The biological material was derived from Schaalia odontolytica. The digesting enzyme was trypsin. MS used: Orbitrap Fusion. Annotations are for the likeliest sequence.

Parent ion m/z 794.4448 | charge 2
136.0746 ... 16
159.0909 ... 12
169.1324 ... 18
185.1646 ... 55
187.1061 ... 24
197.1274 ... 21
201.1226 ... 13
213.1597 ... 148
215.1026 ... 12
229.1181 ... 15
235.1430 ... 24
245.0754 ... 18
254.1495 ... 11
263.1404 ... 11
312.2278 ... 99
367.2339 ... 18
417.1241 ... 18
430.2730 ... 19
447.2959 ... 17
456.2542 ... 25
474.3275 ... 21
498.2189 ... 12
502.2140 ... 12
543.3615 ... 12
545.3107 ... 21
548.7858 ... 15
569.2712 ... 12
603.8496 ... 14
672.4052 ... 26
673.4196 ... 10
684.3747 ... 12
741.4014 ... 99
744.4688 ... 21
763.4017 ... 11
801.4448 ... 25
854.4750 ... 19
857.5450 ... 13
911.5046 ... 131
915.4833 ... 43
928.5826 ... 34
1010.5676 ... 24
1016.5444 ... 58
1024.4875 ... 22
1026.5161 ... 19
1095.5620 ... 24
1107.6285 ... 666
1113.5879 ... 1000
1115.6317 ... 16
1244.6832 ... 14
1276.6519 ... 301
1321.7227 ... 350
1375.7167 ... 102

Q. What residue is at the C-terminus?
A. Arginine [R].

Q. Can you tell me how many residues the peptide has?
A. It contains 14 residues.

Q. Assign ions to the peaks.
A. [(430.2730, "y4"), (543.3615, "y5 +L"), (672.4052, "y6 +E"), (801.4448, "y7 +E"), (915.4833, "y8 +N"), (1016.5444, "y9 +T"), (1113.5879, "y10 +P"), (1276.6519, "y11 +Y"), (1375.7167, "y12 +V"), (213.1597, "b2 +LV"), (312.2278, "b3 +V"), (548.7858, "y10-NH3^2+"), (185.1646, "a2"), (235.1430, "int. VY-CO"), (263.1404, "int. VY"), (136.0746, "Imm-Y")]

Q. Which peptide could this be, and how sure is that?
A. LVVYPTNEELAIAR (prob. 99%)

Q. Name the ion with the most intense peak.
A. m/z 1113.5879 = y10; the last 10 residues (PTNEELAIAR), charge 1+.

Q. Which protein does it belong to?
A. Acetate kinase (ackA, A0A0V8RXX7), residues 380 to 393.